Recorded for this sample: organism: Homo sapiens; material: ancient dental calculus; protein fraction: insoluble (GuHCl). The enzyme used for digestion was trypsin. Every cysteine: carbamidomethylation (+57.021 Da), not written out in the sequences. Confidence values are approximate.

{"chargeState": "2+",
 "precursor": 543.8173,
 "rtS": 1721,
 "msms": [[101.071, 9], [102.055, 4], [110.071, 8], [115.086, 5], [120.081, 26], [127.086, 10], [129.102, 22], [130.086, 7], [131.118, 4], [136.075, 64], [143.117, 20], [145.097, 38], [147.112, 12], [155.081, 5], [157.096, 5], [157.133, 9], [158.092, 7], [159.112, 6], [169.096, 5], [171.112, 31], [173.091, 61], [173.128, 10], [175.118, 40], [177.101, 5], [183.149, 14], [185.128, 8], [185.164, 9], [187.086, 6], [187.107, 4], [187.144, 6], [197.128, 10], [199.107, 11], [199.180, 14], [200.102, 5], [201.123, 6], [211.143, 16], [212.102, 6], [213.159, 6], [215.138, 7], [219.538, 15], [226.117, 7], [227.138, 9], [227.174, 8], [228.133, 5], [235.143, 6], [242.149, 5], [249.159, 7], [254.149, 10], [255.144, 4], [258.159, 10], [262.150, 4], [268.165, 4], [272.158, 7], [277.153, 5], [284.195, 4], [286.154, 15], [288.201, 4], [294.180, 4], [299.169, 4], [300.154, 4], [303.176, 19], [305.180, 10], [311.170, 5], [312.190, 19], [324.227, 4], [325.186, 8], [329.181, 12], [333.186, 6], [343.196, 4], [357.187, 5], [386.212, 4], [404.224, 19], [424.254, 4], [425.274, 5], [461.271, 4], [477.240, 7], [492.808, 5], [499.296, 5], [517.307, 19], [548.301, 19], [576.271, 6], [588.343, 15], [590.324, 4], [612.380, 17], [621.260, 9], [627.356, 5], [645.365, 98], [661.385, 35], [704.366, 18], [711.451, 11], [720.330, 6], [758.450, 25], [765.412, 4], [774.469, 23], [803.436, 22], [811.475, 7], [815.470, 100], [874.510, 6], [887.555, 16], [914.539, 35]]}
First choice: TAVGLGALAASR - very strong, 99%
Modifications: none
Formula: C46H83N15O15
Mass error: +0.7 ppm
Share of listed intensity explained: 40%
Residues the ladder does not order: T1-A2
Labelled peaks: a2 at 145.10; b2-H2O at 155.08; y1-NH3 at 158.09; b2 at 173.09; y1 at 175.12; internal-AVG at 228.13; internal-LGA at 242.15; b3-H2O at 254.15; y2 at 262.15; b3 at 272.16; internal-GLGA at 299.17; b4-H2O at 311.17; b4 at 329.18; y3 at 333.19; internal-LAAS at 343.20; y4-H2O at 386.21; y4 at 404.22; b5-H2O at 424.25; y5 at 517.31; y6 at 588.34; y7-H2O at 627.36; y7 at 645.37; y8 at 758.45; y9 at 815.47; y10 at 914.54